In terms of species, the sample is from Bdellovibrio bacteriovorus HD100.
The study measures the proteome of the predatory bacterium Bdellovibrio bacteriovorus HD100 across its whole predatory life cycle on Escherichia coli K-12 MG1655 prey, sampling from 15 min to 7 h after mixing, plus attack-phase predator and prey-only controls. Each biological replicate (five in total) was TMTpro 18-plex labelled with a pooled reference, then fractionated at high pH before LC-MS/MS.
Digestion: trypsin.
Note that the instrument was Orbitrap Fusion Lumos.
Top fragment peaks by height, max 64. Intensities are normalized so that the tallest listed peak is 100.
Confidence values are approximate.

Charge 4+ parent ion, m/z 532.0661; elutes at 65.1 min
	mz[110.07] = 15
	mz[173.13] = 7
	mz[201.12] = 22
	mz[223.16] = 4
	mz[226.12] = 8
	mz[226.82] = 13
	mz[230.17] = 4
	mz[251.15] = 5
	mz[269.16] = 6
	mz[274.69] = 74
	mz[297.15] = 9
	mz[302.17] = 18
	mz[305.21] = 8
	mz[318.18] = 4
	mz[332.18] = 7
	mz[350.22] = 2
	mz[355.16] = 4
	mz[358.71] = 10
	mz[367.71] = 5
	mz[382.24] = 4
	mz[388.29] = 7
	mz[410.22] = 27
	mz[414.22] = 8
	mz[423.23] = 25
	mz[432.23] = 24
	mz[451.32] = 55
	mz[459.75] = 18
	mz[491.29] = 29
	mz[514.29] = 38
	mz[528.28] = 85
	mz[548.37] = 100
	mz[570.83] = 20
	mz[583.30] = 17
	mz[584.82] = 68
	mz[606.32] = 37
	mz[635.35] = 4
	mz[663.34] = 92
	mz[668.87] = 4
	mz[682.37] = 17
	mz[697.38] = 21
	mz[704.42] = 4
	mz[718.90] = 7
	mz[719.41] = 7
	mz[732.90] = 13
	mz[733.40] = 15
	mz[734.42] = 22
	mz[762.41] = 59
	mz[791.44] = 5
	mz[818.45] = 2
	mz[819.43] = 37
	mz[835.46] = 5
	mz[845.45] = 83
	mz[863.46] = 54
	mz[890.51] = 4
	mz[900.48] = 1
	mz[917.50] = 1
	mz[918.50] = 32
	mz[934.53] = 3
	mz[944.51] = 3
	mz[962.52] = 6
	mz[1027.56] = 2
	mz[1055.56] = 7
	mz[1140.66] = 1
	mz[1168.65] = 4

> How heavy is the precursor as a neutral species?
Evaluating 4 × (m/z − 1.00728) gives 2124.235 Da.

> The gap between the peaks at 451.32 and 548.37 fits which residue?
Between the peaks lies a gap of 97.05, matching proline (P), for which the residue mass is 97.05.

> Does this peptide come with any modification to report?
Yes, it has a TMTpro tag on the N-terminus and a TMTpro tag on K14.

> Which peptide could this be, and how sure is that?
[TMTpro]-YDVHVHLPAGAIPK[TMTpro] (99%)

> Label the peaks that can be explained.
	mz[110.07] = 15 immonium H
	mz[173.13] = 7 none
	mz[201.12] = 22 none
	mz[223.16] = 4 internal-HL-CO
	mz[226.12] = 8 internal-PAG
	mz[226.82] = 13 none
	mz[230.17] = 4 none
	mz[251.15] = 5 internal-HL
	mz[269.16] = 6 none
	mz[274.69] = 74 y2^2
	mz[297.15] = 9 internal-PAGA
	mz[302.17] = 18 none
	mz[305.21] = 8 cleaved tag
	mz[318.18] = 4 none
	mz[332.18] = 7 none
	mz[350.22] = 2 internal-VHL
	mz[355.16] = 4 none
	mz[358.71] = 10 none
	mz[367.71] = 5 none
	mz[382.24] = 4 none
	mz[388.29] = 7 none
	mz[410.22] = 27 b4^2
	mz[414.22] = 8 none
	mz[423.23] = 25 none
	mz[432.23] = 24 none
	mz[451.32] = 55 y1
	mz[459.75] = 18 b5^2
	mz[491.29] = 29 none
	mz[514.29] = 38 none
	mz[528.28] = 85 b6^2
	mz[548.37] = 100 y2
	mz[570.83] = 20 none
	mz[583.30] = 17 b2
	mz[584.82] = 68 b7^2
	mz[606.32] = 37 none
	mz[635.35] = 4 none
	mz[663.34] = 92 none
	mz[668.87] = 4 b9^2
	mz[682.37] = 17 b3
	mz[697.38] = 21 b10^2
	mz[704.42] = 4 none
	mz[718.90] = 7 none
	mz[719.41] = 7 none
	mz[732.90] = 13 b11^2
	mz[733.40] = 15 b11^2 13C
	mz[734.42] = 22 none
	mz[762.41] = 59 none
	mz[791.44] = 5 a4
	mz[818.45] = 2 none
	mz[819.43] = 37 b4
	mz[835.46] = 5 none
	mz[845.45] = 83 none
	mz[863.46] = 54 none
	mz[890.51] = 4 a5
	mz[900.48] = 1 b5-H2O
	mz[917.50] = 1 none
	mz[918.50] = 32 b5
	mz[934.53] = 3 none
	mz[944.51] = 3 none
	mz[962.52] = 6 none
	mz[1027.56] = 2 a6
	mz[1055.56] = 7 b6
	mz[1140.66] = 1 none
	mz[1168.65] = 4 b7